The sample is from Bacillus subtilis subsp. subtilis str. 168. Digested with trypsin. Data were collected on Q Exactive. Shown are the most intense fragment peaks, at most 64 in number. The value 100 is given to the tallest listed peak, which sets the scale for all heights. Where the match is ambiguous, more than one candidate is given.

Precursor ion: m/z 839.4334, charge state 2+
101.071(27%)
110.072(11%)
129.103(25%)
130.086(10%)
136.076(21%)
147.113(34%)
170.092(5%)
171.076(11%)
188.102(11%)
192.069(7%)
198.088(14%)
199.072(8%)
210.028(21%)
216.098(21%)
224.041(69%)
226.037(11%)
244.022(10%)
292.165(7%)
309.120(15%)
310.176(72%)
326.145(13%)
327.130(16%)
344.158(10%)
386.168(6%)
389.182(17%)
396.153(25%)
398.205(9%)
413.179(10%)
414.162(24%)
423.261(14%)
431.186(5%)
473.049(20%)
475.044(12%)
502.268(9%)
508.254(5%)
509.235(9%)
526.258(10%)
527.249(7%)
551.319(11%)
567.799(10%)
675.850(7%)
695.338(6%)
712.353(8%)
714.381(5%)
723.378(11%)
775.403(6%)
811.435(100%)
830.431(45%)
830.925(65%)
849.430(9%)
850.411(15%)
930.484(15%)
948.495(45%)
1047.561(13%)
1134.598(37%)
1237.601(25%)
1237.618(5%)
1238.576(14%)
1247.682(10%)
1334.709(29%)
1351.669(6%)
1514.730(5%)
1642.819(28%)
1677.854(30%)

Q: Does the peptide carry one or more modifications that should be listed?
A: No modifications to list.

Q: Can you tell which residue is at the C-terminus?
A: Lysine (K)

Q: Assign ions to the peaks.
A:
  147.113 y1 +K
  310.176 y2 +Y
  423.261 y3 +I
  551.319 y4 +Q
  714.381 y5 +Y
  811.435 y6 +P
  948.495 y7 +H
  1047.561 y8 +V
  1134.598 y9 +S
  567.799 y9++
  1247.682 y10 +L
  1334.709 y11 +S
  775.403 y13++ +SQ
  216.098 b2 +QS
  344.158 b3 +Q
  431.186 b4 +S
  129.103 y1-H2O
  130.086 y1-NH3
  292.165 y2-H2O
  723.378 y12-NH3++
  198.088 b2-H2O
  199.072 b2-NH3
  326.145 b3-H2O
  327.130 b3-NH3
  413.179 b4-H2O
  414.162 b4-NH3
  526.258 b5-H2O
  527.249 b5-NH3
  849.430 b8-H2O
  850.411 b8-NH3
  1237.601 b11-H2O
  1238.576 b11-NH3
  1351.669 b12-NH3
  675.850 b12-H2O++
  1514.730 b13-NH3
  101.071 a1
  188.102 a2
  830.431 parent-H2O++
  830.925 parent-NH3++
  1677.854 parent
  389.182 internal PYQ
  502.268 internal PYQI
  110.072 imm(H)
  136.076 imm(Y)

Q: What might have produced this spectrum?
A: QSQSLSVHPYQIYK - secure

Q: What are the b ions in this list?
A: b2, b3 and b4.